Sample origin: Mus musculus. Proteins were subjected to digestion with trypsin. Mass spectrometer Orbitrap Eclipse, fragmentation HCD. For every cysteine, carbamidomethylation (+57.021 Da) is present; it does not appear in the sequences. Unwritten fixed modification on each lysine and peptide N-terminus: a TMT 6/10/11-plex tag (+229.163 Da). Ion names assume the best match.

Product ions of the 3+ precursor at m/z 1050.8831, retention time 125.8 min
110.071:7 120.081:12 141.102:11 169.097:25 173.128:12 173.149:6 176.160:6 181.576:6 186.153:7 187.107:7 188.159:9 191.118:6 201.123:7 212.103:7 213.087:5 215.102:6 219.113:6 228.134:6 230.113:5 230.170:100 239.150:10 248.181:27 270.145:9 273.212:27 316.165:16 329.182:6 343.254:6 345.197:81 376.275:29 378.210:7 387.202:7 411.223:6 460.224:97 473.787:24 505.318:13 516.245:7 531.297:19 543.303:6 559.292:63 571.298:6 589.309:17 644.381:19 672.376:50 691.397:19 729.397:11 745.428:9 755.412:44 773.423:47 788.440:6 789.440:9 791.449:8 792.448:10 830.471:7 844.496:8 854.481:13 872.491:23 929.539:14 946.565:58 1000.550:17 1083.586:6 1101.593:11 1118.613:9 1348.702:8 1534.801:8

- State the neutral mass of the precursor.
  In daltons, 3149.627, from (m/z − 1.00728) × 3.

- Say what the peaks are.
  m/z 230.17: intact tag
m/z 460.22: b2
m/z 345.20: b1
m/z 559.29: b3
m/z 946.57: y5
m/z 672.38: b4
m/z 773.42: b5
m/z 755.41: b5-H2O
m/z 376.28: y1
m/z 169.10: int(PA)
m/z 473.79: y5(2+)
m/z 872.49: b6
m/z 644.38: a4
m/z 531.30: y6(2+)
m/z 691.40: y3
m/z 1000.55: b7
m/z 316.17: int(PAF)
m/z 929.54: y5-NH3
m/z 854.48: b6-H2O
m/z 505.32: y2
m/z 120.08: imm(F)
m/z 173.13: int(TV-CO)
m/z 141.10: int(PA-CO)
m/z 1101.59: b8
m/z 1118.61: y7
m/z 745.43: a5
m/z 270.15: int(TPA)
m/z 1534.80: y11
m/z 844.50: a6
m/z 1348.70: y9
m/z 187.11: int(SV)
m/z 212.10: int(QT-H2O)
m/z 830.47: y4-NH3
m/z 201.12: int(TV)
m/z 516.25: int(PAFAE)
m/z 387.20: int(PAFA)
m/z 228.13: int(VQ)
m/z 215.10: int(DV)
m/z 329.18: int(TVQ)
m/z 219.11: int(AF)
m/z 1083.59: b8-H2O
m/z 571.30: int(VRWE)
m/z 191.12: int(AF-CO)
m/z 230.11: int(QT)

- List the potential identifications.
  N(+0.98)DVITVQTPAFAESVTEGDVRWEK
Confidence: 99%

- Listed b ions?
  b1, b2, b3, b4, b5, b6, b7 and b8.

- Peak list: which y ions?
  y1, y2, y3, y5, y6, y7, y9 and y11.